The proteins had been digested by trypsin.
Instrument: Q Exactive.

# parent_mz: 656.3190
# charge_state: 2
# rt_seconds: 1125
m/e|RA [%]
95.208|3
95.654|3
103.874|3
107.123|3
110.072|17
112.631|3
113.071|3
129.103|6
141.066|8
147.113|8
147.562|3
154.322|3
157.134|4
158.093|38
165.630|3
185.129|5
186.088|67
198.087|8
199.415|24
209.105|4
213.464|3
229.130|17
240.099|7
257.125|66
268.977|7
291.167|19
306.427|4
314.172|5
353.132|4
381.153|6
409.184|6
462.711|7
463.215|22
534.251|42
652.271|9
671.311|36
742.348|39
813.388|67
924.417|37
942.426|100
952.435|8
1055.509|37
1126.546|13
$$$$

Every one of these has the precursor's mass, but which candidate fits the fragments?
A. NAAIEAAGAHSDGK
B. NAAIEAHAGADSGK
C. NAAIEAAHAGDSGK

C fits best. Tally of matched b and y ions: 9 for A, 10 for B and 12 for C.

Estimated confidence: 99%
Fragment annotation: 942.426 is y10; 813.388 is y9; 186.088 is b2; 257.125 is b3; 534.251 is y6; 742.348 is y8; 158.093 is a2; 1055.509 is y11; 924.417 is y10-H2O; 671.311 is y7; 463.215 is y5; 291.167 is y3; 110.072 is imm H; 229.130 is a3; 1126.546 is y12; 147.113 is y1; 462.711 is y10-H2O++; 240.099 is b3-NH3; 381.153 is internal-HAGD; 129.103 is y1-H2O; 409.184 is internal-EAAH; 185.129 is internal-AI; 314.172 is internal-AIE; 157.134 is internal-AI-CO; 209.105 is internal-AH